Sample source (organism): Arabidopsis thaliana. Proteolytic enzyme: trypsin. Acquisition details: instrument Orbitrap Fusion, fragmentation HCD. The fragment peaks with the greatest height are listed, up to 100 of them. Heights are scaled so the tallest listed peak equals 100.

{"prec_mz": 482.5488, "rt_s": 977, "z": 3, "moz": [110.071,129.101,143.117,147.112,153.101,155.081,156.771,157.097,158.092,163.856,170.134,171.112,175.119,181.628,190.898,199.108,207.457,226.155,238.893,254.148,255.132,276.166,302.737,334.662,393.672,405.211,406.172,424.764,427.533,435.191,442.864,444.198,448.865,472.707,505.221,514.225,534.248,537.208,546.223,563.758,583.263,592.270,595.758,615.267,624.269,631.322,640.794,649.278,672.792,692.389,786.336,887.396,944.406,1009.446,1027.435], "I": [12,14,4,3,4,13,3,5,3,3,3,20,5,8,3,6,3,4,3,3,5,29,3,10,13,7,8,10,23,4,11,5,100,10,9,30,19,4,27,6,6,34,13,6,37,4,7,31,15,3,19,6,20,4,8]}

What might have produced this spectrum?
TPGVM(+15.99)GTHDEETR, very high

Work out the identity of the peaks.
imm. H 110.07, internal GV-CO 129.10, internal PG 155.08, internal GV 157.10, y1-NH3 158.09, a2 171.11, y1 175.12, b2 199.11, internal PGV 254.15, y2 276.17, y6(2+) 393.67, y3 405.21, y7-H2O(2+) 435.19, y7(2+) 444.20, y12(3+) 448.87, y8(2+) 472.71, y9-CH4SO(2+) 514.23, y4 534.25, y9(2+) 546.22, y10-CH4SO(2+) 563.76, y11-CH4SO(2+) 592.27, y10(2+) 595.76, y11-H2O(2+) 615.27, y11(2+) 624.27, y12-CH4SO(2+) 640.79, y5 649.28, y12(2+) 672.79, y6 786.34, y8 944.41